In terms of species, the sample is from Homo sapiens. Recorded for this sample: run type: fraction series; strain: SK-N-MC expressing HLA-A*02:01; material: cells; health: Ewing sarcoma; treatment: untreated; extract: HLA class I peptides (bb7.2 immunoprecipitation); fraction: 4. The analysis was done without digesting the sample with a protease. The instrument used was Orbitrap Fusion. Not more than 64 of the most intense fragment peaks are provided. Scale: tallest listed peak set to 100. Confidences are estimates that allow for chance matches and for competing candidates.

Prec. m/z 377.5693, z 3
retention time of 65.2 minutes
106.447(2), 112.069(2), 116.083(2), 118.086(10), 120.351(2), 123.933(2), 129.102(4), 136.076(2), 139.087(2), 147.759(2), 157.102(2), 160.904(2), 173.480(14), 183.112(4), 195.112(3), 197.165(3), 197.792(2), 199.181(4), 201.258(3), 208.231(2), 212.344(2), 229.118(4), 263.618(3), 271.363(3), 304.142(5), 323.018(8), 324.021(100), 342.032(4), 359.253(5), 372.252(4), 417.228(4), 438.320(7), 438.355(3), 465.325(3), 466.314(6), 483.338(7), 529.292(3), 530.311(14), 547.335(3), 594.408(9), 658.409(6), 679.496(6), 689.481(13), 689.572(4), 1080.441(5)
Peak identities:
m/z 530.311: b4
m/z 118.086: y1
m/z 594.408: b5-CH4SO
m/z 466.314: b4-CH4SO
m/z 658.409: b5
m/z 304.142: b2
m/z 229.118: y2-H2O
m/z 417.228: b3
Best match: RM[Oxidation]LIKLLEV
Chance of being right: 90%
Mods: oxidation on M2
Chemical formula: C51H95N13O13S
Calculated mass: 1129.6893 Da
Bonds covered: 5 of 8
Precursor neutral mass: 1129.686 Da